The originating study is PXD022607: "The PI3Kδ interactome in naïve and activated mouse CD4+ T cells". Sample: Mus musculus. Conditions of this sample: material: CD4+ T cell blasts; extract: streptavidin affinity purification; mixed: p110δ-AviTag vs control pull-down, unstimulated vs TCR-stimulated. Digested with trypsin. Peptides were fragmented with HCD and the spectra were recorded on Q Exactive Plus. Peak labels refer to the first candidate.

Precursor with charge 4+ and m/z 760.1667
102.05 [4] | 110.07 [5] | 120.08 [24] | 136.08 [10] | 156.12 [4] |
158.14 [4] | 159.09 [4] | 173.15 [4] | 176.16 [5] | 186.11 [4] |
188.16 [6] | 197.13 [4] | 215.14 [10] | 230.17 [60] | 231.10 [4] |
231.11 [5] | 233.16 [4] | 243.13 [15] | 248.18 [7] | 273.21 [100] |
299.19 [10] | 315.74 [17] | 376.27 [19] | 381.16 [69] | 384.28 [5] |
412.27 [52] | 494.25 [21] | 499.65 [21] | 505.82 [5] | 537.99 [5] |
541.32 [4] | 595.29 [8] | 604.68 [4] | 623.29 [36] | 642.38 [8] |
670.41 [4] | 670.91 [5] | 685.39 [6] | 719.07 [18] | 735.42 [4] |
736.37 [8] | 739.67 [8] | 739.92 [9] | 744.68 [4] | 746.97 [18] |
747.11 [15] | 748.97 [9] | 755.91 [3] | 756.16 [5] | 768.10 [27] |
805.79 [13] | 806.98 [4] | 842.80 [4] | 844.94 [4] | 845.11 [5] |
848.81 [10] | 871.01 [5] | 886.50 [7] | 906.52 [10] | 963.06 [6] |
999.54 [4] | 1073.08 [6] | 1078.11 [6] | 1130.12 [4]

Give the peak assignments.
381.16 is b1 | 230.17 is whole tag | 623.29 is b3 | 768.10 is y13³⁺ | 120.08 is Imm-F | 494.25 is b2 | 499.65 is y6³⁺ | 376.27 is y1 | 719.07 is y12³⁺ | 243.13 is internal LE | 805.79 is y14³⁺ | 215.14 is internal LE-CO | 906.52 is y9²⁺ | 136.08 is Imm-Y | 848.81 is y15³⁺ | 748.97 is y6²⁺ | 595.29 is a3 | 642.38 is y10³⁺ | 736.37 is b4 | 886.50 is y16³⁺ | 963.06 is y10²⁺ | 1078.11 is y12²⁺ | 685.39 is y11³⁺ | 505.82 is y4²⁺ | 871.01 is y8²⁺ | 756.16 is p-NH3⁴⁺ M+1 | 537.99 is y7³⁺ | 604.68 is y9³⁺ | 231.10 is internal TE | 102.05 is Imm-E | 755.91 is p-NH3⁴⁺

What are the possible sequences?
#1 (+229.16)-C(+47.98)LELFTELAEDK(+229.16)ENYK(+229.16)K(+229.16) - 0.90

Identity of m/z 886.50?
Identity of m/z 886.50: y16³⁺ - the last 16 residues (LELFTELAEDKENYKK), charge 3+.